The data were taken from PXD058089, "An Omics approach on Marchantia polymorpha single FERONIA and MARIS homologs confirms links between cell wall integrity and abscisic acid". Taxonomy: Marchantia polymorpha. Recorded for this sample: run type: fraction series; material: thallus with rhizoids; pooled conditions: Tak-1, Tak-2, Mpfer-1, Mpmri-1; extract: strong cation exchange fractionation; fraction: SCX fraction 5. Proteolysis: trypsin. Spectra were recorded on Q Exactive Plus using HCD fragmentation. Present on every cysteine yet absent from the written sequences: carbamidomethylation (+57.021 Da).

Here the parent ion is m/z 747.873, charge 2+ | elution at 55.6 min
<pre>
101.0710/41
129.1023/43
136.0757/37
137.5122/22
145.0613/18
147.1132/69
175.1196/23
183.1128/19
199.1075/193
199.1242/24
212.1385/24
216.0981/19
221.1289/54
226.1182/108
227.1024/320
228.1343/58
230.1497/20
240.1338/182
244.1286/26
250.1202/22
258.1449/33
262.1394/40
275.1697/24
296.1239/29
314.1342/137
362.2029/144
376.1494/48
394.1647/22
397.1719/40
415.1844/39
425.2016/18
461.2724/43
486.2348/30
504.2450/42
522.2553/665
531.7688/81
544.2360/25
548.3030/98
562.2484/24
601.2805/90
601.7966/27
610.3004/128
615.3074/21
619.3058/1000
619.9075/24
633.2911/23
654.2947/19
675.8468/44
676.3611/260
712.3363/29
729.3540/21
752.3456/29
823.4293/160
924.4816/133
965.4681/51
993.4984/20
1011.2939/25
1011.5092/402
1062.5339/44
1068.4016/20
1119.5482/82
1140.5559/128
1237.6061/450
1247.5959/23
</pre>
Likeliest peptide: GSIPESTFGASVSQK
Reliability: 99%
Modified residues: none
Elemental formula: C64H103N17O24
Calculated monoisotopic mass: 1493.7362 Da
Cleavages seen: 12 of 14
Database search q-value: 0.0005
Source protein: Uncharacterized protein (AXG93_2381s1380, A0A176VQ56)
Position in protein: 176-190
Protein's organism: Marchantia polymorpha
Peaks accounted for:
101.0710  Q immonium
129.1023  y1-H2O
145.0613  b2
147.1132  y1
199.1075  int PE-CO
216.0981  int SQ
227.1024  int PE
230.1497  a3
240.1338  b3-H2O
258.1449  b3
275.1697  y2
296.1239  int PES-H2O
314.1342  int PES
362.2029  y3
415.1844  int PEST
461.2724  y4
548.3030  y5
562.2484  int PESTF
610.3004  y12-H2O²⁺
619.3058  y12²⁺
675.8468  y13²⁺
676.3611  y7
823.4293  y8
924.4816  y9
993.4984  y10-H2O
1011.5092  y10
1140.5559  y11
1237.6061  y12